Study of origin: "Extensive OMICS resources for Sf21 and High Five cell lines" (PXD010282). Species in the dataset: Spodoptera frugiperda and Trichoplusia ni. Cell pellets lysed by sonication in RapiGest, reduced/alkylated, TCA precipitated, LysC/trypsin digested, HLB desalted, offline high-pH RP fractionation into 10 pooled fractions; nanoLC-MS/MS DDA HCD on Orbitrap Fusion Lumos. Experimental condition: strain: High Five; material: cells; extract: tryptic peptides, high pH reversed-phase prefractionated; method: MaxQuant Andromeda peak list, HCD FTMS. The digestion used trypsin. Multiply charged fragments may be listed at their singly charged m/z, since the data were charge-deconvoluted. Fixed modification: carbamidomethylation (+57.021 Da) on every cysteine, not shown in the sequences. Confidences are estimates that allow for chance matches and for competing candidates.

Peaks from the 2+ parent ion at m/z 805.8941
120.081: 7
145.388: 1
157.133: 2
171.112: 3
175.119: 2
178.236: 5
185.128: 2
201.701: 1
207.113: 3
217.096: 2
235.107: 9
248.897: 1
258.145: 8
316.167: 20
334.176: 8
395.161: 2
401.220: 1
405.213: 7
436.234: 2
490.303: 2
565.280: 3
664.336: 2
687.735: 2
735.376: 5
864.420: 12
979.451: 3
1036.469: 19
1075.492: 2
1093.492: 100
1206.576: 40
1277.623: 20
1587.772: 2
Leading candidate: FSVALGGDEAVENFR
ID confidence: 99%
Mods: none
Calculated monoisotopic mass: 1609.7736 Da
Explained intensity: 94%
Protein match: RING-type E3 ubiquitin transferase (LOC113492038, A0A7E5VA05)
Residues: 721-735
Taxon: Trichoplusia ni
Precursor neutral mass: 1609.774 Da
Residues whose order the peaks leave open: F1-S2, N13-F14
Interpreted peaks: 1093.492 y10+; 1206.576 y11+; 1277.623 y12+; 316.167 b3-H2O+; 1036.469 y9+; 864.420 y7+; 235.107 b2+; 334.176 b3+; 258.145 int SVA; 405.213 b4+; 120.081 imm. F; 735.376 y6+; 565.280 y4+; 171.112 int VA; 207.113 a2+; 979.451 y8+; 436.234 y3+; 1075.492 y10-H2O+; 664.336 y5+; 157.133 int AL-CO; 185.128 int AL; 175.119 y1+; 217.096 b2-H2O+